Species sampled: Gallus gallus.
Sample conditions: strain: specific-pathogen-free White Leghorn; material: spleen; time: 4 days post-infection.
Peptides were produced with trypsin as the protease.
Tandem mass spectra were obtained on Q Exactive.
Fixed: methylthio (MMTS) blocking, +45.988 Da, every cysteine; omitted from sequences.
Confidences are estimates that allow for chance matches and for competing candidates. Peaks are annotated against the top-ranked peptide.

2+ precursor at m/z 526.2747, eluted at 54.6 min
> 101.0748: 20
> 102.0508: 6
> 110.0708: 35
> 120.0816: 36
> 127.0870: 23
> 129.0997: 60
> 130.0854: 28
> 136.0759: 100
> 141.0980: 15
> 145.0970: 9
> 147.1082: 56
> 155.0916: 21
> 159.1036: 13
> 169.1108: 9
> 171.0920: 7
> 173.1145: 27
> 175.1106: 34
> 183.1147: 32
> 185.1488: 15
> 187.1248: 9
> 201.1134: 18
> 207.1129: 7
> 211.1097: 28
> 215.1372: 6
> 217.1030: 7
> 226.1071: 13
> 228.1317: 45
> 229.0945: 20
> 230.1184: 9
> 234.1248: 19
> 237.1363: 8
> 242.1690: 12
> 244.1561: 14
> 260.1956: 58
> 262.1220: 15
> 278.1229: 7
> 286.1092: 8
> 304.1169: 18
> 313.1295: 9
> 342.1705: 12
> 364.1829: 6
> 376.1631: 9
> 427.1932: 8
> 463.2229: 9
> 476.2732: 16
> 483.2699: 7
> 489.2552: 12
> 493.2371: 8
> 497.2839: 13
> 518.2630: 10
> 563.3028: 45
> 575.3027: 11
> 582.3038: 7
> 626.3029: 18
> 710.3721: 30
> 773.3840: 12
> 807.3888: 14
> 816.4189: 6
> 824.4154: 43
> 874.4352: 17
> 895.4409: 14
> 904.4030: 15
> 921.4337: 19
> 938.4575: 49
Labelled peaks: 260.1956 = y2 +IK, 476.2732 = y4 +TD, 563.3028 = y5 +S, 710.3721 = y6 +F, 824.4154 = y7 +N, 938.4575 = y8 +N, 228.1317 = b2 +IN, 342.1705 = b3 +N, 489.2552 = b4 +F, 130.0854 = y1-NH3, 807.3888 = y7-NH3, 921.4337 = y8-NH3, 211.1097 = b2-NH3, 376.1631 = internal-NNF, 120.0816 = imm(F)
Top candidate: INNFSTDIK
Probability correct: 99%
Formula: C46H74N12O16 | Backbone bonds with an ion: 6 of 8 | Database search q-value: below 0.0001 | Observed mass: 1050.535 Da | Stretches of unproven order: T6-D7, I8-K9